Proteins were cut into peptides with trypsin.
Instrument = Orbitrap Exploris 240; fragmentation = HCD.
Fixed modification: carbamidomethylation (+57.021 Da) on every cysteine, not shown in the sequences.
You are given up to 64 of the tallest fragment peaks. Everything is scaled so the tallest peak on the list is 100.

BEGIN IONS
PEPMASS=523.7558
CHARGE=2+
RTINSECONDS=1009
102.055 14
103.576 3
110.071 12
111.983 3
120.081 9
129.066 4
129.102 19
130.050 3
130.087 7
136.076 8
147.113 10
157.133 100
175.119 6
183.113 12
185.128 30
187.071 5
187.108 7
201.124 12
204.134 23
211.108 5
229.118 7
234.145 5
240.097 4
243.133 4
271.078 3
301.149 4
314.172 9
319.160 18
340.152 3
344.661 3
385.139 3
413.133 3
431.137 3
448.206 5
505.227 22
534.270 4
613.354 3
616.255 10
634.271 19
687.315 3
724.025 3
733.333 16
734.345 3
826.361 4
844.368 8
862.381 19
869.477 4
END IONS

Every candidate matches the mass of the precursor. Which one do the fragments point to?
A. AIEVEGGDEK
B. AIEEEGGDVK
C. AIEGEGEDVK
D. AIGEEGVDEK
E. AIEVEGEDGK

E, AIEVEGEDGK. Matching b and y ions: 8 for A, 5 for B, 5 for C, 3 for D and 10 for E.

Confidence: confident, 99%
Ion assignments:
* 102.055 = immonium E
* 129.102 = y1-H2O
* 130.087 = y1-NH3
* 147.113 = y1
* 157.133 = a2
* 185.128 = b2
* 187.071 = int. EG
* 187.108 = y2-NH3
* 201.124 = int. EV-CO
* 204.134 = y2
* 211.108 = int. EV-H2O
* 229.118 = int. EV
* 243.133 = int. IE
* 301.149 = y3-H2O
* 314.172 = b3
* 319.160 = y3
* 448.206 = y4
* 505.227 = y5
* 616.255 = y6-H2O
* 634.271 = y6
* 733.333 = y7
* 844.368 = y8-H2O
* 862.381 = y8